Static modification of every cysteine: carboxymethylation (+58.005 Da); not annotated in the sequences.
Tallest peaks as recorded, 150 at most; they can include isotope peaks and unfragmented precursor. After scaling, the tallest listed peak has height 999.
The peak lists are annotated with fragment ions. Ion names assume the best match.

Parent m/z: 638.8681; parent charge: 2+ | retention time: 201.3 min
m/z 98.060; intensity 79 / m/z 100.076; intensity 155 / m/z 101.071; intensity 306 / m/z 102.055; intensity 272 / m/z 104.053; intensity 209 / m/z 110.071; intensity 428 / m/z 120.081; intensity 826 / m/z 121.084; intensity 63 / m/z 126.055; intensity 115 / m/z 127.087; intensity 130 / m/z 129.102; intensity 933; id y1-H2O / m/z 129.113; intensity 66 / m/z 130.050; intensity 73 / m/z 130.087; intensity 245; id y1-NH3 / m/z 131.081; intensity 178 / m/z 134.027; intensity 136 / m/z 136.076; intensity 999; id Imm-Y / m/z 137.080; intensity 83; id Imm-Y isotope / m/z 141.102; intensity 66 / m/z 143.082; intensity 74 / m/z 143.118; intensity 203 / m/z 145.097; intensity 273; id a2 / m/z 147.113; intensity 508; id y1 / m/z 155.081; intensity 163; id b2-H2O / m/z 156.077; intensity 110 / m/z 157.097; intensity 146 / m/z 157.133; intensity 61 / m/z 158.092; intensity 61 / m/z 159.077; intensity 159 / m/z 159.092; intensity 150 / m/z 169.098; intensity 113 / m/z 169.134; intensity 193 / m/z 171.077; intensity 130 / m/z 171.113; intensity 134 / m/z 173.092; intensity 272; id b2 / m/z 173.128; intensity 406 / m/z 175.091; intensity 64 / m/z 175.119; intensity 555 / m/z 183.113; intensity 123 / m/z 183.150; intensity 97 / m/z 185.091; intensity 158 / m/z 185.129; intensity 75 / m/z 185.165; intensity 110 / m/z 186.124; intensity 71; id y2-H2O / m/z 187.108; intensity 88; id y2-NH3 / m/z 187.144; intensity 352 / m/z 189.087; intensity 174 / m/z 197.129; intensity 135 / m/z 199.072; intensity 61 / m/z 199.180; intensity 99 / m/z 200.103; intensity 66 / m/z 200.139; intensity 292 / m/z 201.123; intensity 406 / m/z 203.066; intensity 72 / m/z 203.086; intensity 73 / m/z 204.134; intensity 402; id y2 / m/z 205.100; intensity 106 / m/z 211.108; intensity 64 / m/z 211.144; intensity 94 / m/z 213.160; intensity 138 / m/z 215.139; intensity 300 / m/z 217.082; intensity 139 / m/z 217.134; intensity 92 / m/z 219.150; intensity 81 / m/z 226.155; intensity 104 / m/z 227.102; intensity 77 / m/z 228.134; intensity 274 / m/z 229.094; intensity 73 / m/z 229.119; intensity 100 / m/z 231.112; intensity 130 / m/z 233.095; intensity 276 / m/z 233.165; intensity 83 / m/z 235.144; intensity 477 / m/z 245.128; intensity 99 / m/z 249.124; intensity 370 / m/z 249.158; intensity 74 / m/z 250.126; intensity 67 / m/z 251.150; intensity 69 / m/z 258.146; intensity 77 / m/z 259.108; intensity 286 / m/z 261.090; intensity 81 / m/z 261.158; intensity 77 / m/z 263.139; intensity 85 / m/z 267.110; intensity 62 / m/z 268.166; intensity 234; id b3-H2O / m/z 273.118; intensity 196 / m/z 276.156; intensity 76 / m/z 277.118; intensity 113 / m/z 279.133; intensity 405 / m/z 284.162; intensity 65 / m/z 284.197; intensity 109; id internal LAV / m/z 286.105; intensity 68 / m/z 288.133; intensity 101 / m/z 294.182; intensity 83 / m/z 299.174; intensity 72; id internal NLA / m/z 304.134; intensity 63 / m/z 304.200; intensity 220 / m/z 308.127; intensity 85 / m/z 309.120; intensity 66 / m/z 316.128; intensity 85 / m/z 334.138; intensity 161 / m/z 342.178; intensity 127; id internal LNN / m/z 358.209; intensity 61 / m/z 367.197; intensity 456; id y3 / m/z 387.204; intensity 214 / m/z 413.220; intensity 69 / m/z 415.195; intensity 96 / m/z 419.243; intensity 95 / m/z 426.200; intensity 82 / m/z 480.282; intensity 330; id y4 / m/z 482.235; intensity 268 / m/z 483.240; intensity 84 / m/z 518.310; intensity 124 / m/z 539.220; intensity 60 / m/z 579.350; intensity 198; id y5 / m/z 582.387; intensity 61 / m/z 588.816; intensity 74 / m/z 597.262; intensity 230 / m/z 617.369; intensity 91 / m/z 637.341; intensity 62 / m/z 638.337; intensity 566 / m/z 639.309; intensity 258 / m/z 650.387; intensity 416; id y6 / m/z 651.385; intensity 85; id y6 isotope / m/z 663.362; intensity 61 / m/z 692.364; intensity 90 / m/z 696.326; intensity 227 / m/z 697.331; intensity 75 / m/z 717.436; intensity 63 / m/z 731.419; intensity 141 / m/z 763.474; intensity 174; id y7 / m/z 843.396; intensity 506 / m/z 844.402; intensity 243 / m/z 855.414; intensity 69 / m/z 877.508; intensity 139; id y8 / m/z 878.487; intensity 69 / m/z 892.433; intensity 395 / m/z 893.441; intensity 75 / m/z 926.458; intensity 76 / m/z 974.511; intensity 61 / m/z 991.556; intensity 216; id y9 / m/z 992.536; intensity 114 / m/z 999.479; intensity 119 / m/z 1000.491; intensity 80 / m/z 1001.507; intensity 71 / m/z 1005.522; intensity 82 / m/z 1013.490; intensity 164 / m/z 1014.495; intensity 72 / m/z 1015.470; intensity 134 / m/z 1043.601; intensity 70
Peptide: ATLNNLAVLYGK
Certainty: firm, 99%
Calculated mass: 1275.7187 Da | Error: +2.3 ppm | Bonds covered: 10 of 11 | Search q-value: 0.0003 | Measured neutral mass: 1275.722 Da | Peptide ends: one end was not made by the enzyme | Order taken from the database: A1-T2

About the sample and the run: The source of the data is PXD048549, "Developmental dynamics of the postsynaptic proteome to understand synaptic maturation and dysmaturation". Species listed for the study: Callithrix jacchus and Mus musculus. The digesting enzyme was trypsin. The instrument was Q Exactive HF-X, and the fragmentation method was HCD.